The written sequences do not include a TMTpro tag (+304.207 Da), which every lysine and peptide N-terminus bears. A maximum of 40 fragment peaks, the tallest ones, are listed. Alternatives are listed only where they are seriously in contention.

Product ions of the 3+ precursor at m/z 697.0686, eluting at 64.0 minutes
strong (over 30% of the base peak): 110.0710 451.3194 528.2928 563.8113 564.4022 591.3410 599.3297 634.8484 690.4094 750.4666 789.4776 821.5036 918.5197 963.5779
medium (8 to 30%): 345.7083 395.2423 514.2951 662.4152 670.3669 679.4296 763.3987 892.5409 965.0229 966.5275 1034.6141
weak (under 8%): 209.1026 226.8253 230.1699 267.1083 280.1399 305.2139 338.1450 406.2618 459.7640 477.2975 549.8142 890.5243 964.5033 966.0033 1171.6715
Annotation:
y1+ +K	451.3194
y2+ +L	564.4022
y3+ +D	679.4296
y4+ +A	750.4666
y5+ +A	821.5036
y6+ +A	892.5409
y7+ +A	963.5779
y8+ +A	1034.6141
y9+ +H	1171.6715
b1+ +T	406.2618
b2+ +A	477.2975
b3+ +N	591.3410
b4+ +V	690.4094
b5+ +V	789.4776
b6+ +E	918.5197
b7++ +H	528.2928
b8++ +A	563.8113
b9++ +A	599.3297
b10++ +A	634.8484
b11++ +A	670.3669
b13++ +AD	763.3987
a4+	662.4152
a6+	890.5243
internal-HA	209.1026
internal-EH	267.1083
internal-HAA	280.1399
internal-EHA	338.1450
imm(H)	110.0710
whole tag	305.2139
Ranked matches:
1) TANVVEHAAAAADLK | 99%
Modified residues: only the fixed ones
Elemental formula: C79[13C]14H155N21[15N]4O28
Error: +0.7 ppm
Explained intensity: 90%
Cleavages seen: 14 of 14
Observed mass: 2088.184 Da
Residues the ladder does not order: none

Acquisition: Sample organism: Bdellovibrio bacteriovorus HD100. Sample details: strain: HD100 and K-12 MG1655; material: cell pellet; genotype: wild type; medium: Ca/HEPES buffer. Proteins were digested with trypsin. The data come from Orbitrap Fusion Lumos.